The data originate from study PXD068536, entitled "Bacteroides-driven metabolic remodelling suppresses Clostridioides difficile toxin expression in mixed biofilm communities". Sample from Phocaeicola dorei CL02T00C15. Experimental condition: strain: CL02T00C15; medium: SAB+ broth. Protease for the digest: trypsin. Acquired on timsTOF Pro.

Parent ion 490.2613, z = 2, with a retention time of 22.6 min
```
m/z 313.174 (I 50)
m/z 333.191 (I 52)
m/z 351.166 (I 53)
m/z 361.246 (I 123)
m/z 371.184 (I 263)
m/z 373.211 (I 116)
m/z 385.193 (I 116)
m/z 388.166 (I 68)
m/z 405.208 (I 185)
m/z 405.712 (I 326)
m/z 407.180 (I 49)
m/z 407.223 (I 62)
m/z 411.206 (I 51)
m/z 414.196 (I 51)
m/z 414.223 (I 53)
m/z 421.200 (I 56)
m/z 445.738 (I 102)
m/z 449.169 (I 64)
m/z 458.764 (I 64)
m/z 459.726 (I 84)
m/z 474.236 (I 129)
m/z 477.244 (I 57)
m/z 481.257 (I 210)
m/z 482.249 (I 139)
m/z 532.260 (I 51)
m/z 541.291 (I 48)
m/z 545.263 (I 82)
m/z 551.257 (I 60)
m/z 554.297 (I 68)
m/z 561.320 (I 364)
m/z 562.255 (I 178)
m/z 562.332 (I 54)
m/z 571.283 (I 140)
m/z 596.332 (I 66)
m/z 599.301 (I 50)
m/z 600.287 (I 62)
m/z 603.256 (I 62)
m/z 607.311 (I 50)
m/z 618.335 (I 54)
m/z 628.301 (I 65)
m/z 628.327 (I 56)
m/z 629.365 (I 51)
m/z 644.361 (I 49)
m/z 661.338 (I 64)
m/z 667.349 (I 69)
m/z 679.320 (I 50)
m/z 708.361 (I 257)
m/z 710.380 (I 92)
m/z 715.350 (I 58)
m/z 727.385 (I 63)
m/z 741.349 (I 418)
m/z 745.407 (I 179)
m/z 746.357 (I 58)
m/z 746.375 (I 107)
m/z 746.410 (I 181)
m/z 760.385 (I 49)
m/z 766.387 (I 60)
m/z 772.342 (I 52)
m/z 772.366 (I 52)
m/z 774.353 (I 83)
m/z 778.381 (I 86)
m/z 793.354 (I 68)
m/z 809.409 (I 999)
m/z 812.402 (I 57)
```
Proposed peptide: AVTM[Oxidation]AEITK
Assignment confidence: 0.95
Alternatives: none found
Modifications: oxidation on M4
Elemental formula: C41H74N10O15S
Calculated mass: 978.5056 Da
Error: +2.5 ppm
Matched intensity: 37%
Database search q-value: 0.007
Protein match: Elongation factor Ts (tsf, A0A5C6K7X8)
Protein positions: 2-10
Order not fixed by the main ion series: A1-V2, A5-E6, I7-K9
Ions assigned: y3 = 361.246, y5 = 561.320, y6 = 708.361, y7 = 809.409, y7^2 = 405.208, y6-CH4SO = 644.361, y7-CH4SO = 745.407, y7-CH4SO^2 = 373.211, y8-H2O^2 = 445.738, precursor-H2O^2 = 481.257, int(TM[Oxidation]AE) = 449.169